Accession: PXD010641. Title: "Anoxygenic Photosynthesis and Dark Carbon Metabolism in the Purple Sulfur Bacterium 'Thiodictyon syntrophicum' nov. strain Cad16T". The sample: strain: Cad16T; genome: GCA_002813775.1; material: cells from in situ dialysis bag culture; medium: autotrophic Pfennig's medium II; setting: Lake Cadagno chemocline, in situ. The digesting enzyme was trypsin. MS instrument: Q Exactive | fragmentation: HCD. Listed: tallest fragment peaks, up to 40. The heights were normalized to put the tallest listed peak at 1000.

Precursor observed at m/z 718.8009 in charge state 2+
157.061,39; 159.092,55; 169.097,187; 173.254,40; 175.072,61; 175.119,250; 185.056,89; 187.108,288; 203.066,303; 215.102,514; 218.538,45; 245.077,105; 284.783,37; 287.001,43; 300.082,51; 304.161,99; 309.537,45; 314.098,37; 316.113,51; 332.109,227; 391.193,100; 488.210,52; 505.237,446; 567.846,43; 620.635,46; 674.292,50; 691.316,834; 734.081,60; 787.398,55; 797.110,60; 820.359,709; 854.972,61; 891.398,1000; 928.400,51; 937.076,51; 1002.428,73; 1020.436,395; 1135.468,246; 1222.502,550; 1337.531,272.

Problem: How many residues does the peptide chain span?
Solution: The peptide is 12 residues long.

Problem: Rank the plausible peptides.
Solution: VDSDEAEWNSER (very strong)

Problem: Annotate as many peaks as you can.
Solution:
159.092  W immonium
175.072  int(DS-CO)
175.119  y1
185.056  int(DS-H2O)
187.108  a2
203.066  int(DS)
215.102  b2
245.077  int(DE)
304.161  y2
314.098  int(SDE-H2O)
316.113  int(DEA)
332.109  int(SDE)
391.193  y3
488.210  y4-NH3
505.237  y4
674.292  y5-NH3
691.316  y5
820.359  y6
891.398  y7
1002.428  y8-H2O
1020.436  y8
1135.468  y9
1222.502  y10
1337.531  y11

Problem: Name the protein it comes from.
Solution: Glutamine synthetase (THSYN_00045, A0A2K8U1V3), residues 150 to 161.

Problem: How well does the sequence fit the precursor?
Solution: Compared with the calculated m/z (718.7999), the error amounts to +1.4 ppm.